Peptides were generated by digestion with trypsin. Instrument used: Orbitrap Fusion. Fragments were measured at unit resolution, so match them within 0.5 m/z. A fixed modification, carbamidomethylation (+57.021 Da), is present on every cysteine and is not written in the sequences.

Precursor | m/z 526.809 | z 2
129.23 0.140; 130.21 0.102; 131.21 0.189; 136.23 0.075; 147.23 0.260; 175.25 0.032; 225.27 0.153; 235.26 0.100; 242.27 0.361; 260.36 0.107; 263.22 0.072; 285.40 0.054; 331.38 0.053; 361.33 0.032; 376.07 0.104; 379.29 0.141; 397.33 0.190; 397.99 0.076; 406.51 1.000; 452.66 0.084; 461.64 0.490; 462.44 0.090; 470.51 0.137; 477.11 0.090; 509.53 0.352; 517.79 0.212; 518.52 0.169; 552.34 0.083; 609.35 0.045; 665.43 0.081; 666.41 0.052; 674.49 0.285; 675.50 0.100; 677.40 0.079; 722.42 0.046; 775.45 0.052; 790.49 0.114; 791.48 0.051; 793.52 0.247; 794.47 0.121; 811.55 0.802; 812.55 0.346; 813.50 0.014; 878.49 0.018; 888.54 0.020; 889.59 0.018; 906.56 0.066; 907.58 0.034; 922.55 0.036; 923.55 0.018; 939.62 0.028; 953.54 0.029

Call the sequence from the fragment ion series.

Charge 2+ and m/z 526.809 put the neutral mass of the precursor at 1051.603 Da.

y-ion series, C-terminus onward, starting at 19.018 (water plus a proton):
y1 147.23: +128.21 = K/Q
y2 260.36: +113.13 = L/I
y3 331.38: +71.02 = A
y? 674.49: +343.11 = an unassigned stretch
y? 811.55: +137.06 = H
y? 939.62: +128.07 = K/Q
Difference between MH+ and the last y ion: 112.99 = L/I

The b ions, taken from the N-terminus, build up from a proton (1.007):
b2 242.27: +241.26 = a gap, perhaps K/Q + L/I
b3 379.29: +137.02 = H
b5 609.35: +230.06 = a gap, perhaps D + D, or E + T, or M + V
b6 722.42: +113.07 = L/I
b7 793.52: +71.10 = A
b8 906.56: +113.04 = L/I
(MH+ - H2O) less the final b ion: 128.04 = K/Q

Result: L(K/Q)H[gap 230.06]LAL(K/Q), incomplete where a mass is shown. L is written for L/I.

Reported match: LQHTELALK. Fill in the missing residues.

- TE: calculated 230.090, observed 230.06
The peptide's calculated mass is 1051.603 Da.

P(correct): 99%
Labelled peaks:
129.23,y1-H2O
147.23,y1
225.27,b2-NH3
242.27,b2
260.36,y2
331.38,y3
361.33,b3-H2O
379.29,b3
397.33,b7++ or y7-H2O++
406.51,y7++
470.51,y8++
517.79,parent-H2O++
609.35,b5
674.49,y6
675.50,y6 isotope
722.42,b6
775.45,b7-H2O
793.52,b7
794.47,b7 isotope
811.55,y7
812.55,y7 isotope
888.54,b8-H2O
906.56,b8
907.58,b8 isotope
922.55,y8-NH3
923.55,y8-NH3 isotope
939.62,y8